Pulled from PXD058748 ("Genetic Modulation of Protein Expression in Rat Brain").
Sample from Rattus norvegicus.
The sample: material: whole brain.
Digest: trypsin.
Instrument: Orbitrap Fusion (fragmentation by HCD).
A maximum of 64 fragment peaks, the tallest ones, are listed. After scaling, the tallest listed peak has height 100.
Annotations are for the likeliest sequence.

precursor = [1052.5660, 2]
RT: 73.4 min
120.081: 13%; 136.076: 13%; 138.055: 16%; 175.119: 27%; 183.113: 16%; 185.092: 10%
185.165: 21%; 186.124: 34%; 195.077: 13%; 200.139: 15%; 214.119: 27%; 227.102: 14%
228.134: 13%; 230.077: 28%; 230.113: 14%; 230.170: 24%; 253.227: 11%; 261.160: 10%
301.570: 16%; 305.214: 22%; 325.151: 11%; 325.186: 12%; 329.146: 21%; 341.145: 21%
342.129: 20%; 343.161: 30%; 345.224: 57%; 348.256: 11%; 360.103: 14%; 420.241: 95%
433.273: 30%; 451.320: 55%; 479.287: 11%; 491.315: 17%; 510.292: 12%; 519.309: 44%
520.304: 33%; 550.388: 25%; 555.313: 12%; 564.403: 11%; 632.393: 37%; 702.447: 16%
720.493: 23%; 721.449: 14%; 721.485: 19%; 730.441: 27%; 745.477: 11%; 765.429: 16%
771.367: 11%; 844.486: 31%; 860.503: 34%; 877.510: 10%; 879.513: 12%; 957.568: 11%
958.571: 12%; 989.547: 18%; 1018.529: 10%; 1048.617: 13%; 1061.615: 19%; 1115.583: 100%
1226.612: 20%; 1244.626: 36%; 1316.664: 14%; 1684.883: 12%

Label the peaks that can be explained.
y1 +R = 175.119 | y3 +AV = 345.224 | y9 = 1018.529 | y10 +P = 1115.583 | y11 +E = 1244.626 | y15 = 1684.883 | b1 +[TMTpro]-D = 420.241 | b2 +V = 519.309 | b3 +L = 632.393 | b4 +L = 745.477 | b5 +D = 860.503 | b6 +E = 989.547 | y11-H2O = 1226.612 | a2 = 491.315 | internal DEP = 342.129 | imm. Y = 136.076 | intact tag = 305.214

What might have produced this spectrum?
[TMTpro]-DVLLDEPPQGLYDAVR [very high]

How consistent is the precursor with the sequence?
Since the calculated m/z is 1052.5659, the error works out to +0.1 ppm.

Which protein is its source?
Vesicular acetylcholine transporter (Slc18a3, Q62666), residues 483 to 498.